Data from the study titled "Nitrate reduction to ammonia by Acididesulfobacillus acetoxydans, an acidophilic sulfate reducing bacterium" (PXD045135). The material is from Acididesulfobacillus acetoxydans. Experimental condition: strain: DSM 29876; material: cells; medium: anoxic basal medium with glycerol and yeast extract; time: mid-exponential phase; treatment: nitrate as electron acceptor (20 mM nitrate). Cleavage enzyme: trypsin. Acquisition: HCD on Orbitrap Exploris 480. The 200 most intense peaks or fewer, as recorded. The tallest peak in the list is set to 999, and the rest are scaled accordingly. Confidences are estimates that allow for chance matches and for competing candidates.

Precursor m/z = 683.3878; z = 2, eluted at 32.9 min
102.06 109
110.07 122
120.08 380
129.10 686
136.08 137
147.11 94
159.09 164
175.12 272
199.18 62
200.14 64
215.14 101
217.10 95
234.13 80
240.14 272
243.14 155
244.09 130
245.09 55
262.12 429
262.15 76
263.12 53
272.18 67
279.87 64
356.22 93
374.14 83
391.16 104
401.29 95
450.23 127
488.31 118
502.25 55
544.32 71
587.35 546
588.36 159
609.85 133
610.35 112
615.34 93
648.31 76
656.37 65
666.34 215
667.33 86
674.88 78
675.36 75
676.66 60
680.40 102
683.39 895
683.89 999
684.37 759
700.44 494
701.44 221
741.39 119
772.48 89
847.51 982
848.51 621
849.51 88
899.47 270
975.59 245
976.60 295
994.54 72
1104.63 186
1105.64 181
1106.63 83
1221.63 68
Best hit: FNEKFLGELLR
Probability correct: 0.99
PTMs: none; Molecular formula: C64H100N16O17; Calculated mass: 1364.7452 Da; Error: +11.6 ppm; Intensity explained: 66%; Bond coverage: 8 of 10; From protein: Helix_turn_helix multiple antibiotic resistance protein (DEACI_2495, A0A8S0XBZ9); Residues: 130-140; Organism: Acididesulfobacillus acetoxydans; Precursor neutral mass: 1364.761 Da; Order taken from the database: G7-E8
Annotated peaks: 102.06 is imm E; 120.08 is imm F; 175.12 is y1; 215.14 is int. EL-CO; 234.13 is a2; 243.14 is int. EL; 244.09 is int. NE; 245.09 is int. NE M+1; 262.12 is b2; 356.22 is int. ELL; 374.14 is b3-NH3; 391.16 is b3; 401.29 is y3; 488.31 is y8++; 544.32 is y9-NH3++; 587.35 is y5; 588.36 is y5 M+1; 609.85 is y10++; 610.35 is y10++ M+1; 648.31 is b5-H2O; 666.34 is b5; 674.88 is precursor-NH3++; 683.39 is precursor++; 683.89 is precursor++ M+1; 700.44 is y6; 701.44 is y6 M+1; 847.51 is y7; 848.51 is y7 M+1; 975.59 is y8; 976.60 is y8 M+1; 1104.63 is y9